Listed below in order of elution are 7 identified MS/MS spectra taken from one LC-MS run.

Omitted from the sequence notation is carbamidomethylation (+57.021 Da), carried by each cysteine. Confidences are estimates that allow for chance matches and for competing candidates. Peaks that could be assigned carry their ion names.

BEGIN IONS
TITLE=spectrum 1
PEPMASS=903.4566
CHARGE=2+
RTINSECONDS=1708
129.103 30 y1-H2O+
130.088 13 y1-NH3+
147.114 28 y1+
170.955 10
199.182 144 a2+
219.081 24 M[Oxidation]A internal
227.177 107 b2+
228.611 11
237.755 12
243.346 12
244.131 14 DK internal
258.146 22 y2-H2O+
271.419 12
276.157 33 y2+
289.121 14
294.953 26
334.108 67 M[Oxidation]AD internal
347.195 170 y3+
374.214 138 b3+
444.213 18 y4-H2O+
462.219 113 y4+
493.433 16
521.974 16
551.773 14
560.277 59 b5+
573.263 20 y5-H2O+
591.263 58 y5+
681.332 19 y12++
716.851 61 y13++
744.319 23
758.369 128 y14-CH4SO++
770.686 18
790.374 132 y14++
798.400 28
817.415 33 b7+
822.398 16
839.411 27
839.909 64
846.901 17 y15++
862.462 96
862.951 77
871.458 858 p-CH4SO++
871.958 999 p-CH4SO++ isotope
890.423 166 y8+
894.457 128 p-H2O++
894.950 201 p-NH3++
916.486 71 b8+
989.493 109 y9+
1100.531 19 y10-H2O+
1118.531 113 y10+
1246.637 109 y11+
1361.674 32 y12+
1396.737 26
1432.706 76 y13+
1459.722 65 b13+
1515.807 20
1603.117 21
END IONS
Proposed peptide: IIM[Oxidation]ADKEVGNKEDAEK
Conf.: 99%
Close rivals: -

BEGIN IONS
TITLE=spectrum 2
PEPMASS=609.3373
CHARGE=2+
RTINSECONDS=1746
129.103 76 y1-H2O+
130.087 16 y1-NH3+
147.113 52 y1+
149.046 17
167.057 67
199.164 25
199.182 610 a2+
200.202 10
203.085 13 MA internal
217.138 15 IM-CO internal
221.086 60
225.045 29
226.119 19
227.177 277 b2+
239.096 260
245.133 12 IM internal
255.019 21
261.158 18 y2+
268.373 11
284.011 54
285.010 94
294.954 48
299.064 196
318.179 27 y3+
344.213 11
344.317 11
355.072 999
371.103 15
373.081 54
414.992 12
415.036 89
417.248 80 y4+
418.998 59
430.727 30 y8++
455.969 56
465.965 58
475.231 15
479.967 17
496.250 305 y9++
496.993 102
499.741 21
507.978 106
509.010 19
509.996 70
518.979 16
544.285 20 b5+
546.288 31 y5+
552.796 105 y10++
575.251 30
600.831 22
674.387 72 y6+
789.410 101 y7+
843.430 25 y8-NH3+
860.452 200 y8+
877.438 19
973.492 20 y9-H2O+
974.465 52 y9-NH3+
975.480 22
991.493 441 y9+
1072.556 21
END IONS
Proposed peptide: IIMADKEVGNK
Conf.: 99%
Close rivals: -

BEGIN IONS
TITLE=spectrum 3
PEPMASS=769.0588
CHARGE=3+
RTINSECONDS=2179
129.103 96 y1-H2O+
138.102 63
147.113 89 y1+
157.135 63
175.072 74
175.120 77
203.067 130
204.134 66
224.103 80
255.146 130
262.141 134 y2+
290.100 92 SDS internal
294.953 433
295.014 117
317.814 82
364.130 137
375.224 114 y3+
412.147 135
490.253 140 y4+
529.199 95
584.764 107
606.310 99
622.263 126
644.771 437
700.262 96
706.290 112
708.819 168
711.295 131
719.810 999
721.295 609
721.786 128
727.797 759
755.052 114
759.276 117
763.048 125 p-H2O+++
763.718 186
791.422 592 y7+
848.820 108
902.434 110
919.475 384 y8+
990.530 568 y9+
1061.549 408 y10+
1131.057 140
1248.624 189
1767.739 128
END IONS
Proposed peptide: [Gln->pyro-Glu]-QKEAKTKSDSGTAAQTSLDIDK
Conf.: 90%
Close rivals: -

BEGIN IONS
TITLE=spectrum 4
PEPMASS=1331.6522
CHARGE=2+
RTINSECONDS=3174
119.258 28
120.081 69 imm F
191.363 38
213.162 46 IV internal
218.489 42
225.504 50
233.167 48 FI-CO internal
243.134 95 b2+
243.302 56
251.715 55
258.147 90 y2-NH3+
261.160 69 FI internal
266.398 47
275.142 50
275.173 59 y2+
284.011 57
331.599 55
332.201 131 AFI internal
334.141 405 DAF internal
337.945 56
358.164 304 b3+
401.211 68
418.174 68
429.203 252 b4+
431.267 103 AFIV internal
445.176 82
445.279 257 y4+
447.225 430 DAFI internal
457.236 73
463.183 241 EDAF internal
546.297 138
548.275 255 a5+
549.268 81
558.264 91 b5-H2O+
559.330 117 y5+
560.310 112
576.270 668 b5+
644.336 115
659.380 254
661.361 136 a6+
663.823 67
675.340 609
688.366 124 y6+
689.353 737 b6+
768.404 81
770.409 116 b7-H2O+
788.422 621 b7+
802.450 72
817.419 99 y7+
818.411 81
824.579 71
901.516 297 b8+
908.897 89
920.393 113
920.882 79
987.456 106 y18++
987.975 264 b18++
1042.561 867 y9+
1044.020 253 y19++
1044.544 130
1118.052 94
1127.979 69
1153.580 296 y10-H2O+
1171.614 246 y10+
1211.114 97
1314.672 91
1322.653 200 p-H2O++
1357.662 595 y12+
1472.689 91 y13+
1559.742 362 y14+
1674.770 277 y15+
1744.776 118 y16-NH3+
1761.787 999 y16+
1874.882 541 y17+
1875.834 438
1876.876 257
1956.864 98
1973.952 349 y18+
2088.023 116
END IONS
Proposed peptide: LEDAFIVISDSDGEEPKEENGLQK
Conf.: 99%
Close rivals: -

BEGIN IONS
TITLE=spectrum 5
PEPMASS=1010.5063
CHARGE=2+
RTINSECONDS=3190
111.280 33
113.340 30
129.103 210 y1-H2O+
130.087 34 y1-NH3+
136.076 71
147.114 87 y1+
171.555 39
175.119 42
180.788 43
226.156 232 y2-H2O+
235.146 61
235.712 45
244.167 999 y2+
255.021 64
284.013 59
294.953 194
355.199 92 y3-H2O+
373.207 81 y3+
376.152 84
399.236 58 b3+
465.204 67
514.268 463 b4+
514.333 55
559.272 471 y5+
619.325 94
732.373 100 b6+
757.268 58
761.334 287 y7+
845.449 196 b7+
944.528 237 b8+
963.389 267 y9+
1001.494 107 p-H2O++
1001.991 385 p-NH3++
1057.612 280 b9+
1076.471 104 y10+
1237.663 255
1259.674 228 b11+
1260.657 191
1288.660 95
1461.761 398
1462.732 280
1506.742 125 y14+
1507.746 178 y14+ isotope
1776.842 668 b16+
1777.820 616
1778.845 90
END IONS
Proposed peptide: RLEDAFIVISDSDGEEPK
Conf.: 99%
Close rivals: -

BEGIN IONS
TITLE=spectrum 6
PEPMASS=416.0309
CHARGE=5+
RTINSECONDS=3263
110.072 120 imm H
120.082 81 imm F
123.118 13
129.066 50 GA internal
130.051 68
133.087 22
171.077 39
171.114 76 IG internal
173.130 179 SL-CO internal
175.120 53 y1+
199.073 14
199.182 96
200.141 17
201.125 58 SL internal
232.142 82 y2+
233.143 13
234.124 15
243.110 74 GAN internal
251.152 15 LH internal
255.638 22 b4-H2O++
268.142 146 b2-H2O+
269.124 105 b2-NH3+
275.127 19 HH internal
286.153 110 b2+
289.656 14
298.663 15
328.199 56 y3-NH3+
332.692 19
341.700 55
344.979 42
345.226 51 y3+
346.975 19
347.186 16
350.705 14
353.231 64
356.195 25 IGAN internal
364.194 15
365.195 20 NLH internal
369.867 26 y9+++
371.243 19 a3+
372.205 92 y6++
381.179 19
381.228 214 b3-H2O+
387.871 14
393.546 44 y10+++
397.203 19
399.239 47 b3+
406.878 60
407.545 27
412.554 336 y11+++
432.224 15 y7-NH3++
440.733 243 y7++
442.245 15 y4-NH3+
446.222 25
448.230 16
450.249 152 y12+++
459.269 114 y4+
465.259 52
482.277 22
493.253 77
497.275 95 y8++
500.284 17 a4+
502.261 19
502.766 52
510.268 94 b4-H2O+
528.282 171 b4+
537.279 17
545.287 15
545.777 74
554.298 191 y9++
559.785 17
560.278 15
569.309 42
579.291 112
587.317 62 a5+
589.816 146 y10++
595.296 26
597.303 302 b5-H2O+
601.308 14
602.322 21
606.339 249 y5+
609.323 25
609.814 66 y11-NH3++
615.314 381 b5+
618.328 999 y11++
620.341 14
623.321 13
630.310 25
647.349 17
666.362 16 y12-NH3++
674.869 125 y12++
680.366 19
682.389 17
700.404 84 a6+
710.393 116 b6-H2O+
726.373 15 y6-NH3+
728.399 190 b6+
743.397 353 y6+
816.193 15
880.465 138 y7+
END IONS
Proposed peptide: ERIESLIGANLHHFNLGR
Conf.: 99%
Close rivals: -

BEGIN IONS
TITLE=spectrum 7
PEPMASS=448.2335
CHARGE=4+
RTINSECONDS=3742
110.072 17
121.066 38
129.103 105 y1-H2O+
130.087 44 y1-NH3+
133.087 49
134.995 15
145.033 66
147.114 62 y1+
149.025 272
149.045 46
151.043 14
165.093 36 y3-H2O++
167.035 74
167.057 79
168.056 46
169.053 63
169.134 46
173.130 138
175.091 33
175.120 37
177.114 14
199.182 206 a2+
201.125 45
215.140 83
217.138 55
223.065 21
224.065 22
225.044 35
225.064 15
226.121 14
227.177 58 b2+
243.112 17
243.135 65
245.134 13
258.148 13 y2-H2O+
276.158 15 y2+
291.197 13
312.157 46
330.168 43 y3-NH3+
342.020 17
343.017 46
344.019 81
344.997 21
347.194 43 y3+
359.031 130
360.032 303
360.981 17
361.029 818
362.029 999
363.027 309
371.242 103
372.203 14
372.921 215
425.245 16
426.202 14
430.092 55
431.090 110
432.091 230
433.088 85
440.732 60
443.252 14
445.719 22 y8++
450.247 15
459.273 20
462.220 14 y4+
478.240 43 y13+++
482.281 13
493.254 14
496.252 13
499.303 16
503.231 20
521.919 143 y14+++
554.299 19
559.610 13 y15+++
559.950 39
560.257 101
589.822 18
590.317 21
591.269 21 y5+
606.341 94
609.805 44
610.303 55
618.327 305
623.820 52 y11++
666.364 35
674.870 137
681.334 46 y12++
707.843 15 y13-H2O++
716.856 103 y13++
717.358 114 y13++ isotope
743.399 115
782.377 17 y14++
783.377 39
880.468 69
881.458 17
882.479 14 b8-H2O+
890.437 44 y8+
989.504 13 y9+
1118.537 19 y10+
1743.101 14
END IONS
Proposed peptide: IIMADKEVGNKEDAEK
Conf.: 90%
Close rivals: -

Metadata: The sample material stems from Homo sapiens. Proteins were cut into peptides with trypsin. Fragmented by HCD.